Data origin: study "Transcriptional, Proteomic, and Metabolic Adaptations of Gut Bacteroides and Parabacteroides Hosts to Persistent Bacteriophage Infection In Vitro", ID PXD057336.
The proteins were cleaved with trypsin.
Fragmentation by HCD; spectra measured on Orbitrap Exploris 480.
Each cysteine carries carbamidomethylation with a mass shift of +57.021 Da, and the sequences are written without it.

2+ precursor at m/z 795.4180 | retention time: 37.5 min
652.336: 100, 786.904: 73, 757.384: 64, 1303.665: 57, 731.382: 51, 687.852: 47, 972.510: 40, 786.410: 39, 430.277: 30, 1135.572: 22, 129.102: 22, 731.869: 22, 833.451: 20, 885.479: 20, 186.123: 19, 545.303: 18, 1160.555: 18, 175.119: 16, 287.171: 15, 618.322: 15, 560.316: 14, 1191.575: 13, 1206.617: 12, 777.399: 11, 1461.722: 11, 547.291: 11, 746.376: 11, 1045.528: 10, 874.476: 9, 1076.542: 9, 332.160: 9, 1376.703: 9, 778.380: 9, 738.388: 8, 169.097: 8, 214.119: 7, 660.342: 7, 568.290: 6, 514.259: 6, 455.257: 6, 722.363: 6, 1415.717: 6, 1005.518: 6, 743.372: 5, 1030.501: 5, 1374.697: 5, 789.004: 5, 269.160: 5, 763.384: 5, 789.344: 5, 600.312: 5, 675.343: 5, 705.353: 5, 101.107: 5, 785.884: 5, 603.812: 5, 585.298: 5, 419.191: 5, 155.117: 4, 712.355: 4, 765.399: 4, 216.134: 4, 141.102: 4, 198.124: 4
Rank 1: KSAPAYSKPDDAALR
Estimated probability: 99%
Modifications: none
Formula: C69H112N20O23
Theoretical neutral mass: 1588.8209 Da
Precursor error: +0.3 ppm
Explained intensity: 72%
Taxon: Bacteroides intestinalis
Residues the ladder does not order: P9-D10, A12-L14
Annotated peaks:
- 101.107: a1
- 141.102: int. AP-CO
- 169.097: int. AP
- 175.119: y1
- 198.124: b2-H2O
- 216.134: b2
- 269.160: b3-H2O
- 287.171: b3
- 332.160: int. PAY
- 419.191: int. PAYS
- 430.277: y4
- 455.257: b5
- 514.259: b10-H2O++
- 545.303: y5
- 547.291: int. PAYSK
- 568.290: y10++
- 600.312: b6-H2O
- 603.812: y11++
- 618.322: b6
- 652.336: y12++
- 687.852: y13++
- 705.353: b7
- 722.363: y14-H2O++
- 757.384: y7
- 786.410: precursor-H2O++
- 786.904: precursor-NH3++
- 833.451: b8
- 885.479: y8
- 972.510: y9
- 1045.528: b10
- 1135.572: y10
- 1160.555: b11
- 1206.617: y11
- 1303.665: y12
- 1374.697: y13
- 1415.717: b14
- 1461.722: y14